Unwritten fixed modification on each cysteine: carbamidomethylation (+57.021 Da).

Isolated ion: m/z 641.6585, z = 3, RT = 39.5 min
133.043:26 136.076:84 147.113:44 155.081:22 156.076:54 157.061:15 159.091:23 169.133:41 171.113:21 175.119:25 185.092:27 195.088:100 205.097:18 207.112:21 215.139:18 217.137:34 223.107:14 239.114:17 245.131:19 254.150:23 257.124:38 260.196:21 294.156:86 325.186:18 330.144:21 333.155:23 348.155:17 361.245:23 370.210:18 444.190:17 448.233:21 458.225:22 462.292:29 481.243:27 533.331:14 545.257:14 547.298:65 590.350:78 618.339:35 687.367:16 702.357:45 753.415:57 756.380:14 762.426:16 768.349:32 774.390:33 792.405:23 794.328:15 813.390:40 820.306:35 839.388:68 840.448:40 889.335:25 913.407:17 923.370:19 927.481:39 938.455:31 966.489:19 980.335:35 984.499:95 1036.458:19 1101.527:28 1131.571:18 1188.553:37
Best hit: GHVPGVASSFGSSYGATTLK (confident)
Modified residues: none | Chemical formula: C85H131N23O28 | Calculated monoisotopic mass: 1921.9534 Da | Error: +0.1 ppm | Bond coverage: 16 of 19 | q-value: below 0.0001 | From protein: Ciliary microtubule inner protein 2C (CIMIP2C, A0AC11ALT9) | Taxon: Ovis aries | Residues the ladder does not order: G1-H2, P4-G5
What each peak is: 136.076 [immonium Y] | 147.113 [y1] | 155.081 [internal-PG] | 171.113 [internal-VA] | 195.088 [b2] | 205.097 [internal-FG] | 215.139 [internal-TL] | 254.150 [internal-VPG] | 260.196 [y2] | 294.156 [b3] | 325.186 [internal-PGVA] | 361.245 [y3] | 448.233 [b5] | 462.292 [y4] | 533.331 [y5] | 547.298 [b6] | 590.350 [y6] | 618.339 [b7] | 753.415 [y7] | 774.390 [b9-H2O] | 792.405 [b9] | 840.448 [y8] | 927.481 [y9] | 966.489 [y10-H2O] | 984.499 [y10] | 1131.571 [y11]

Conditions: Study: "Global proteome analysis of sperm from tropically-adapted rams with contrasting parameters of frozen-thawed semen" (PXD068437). The origin of the sample is Ovis aries. Label-free shotgun proteomics of sperm from tropically adapted hair rams classified as high or low semen freezability based on the loss of post-thaw motility. Each ram contributed two pooled sperm samples, from odd- and even-numbered collection days, each run in technical duplicate. The aim was to find proteins linked to sperm cryotolerance. Conditions of this sample: strain: hair sheep. Protein digestion was performed with trypsin. MS used: Q Exactive Plus.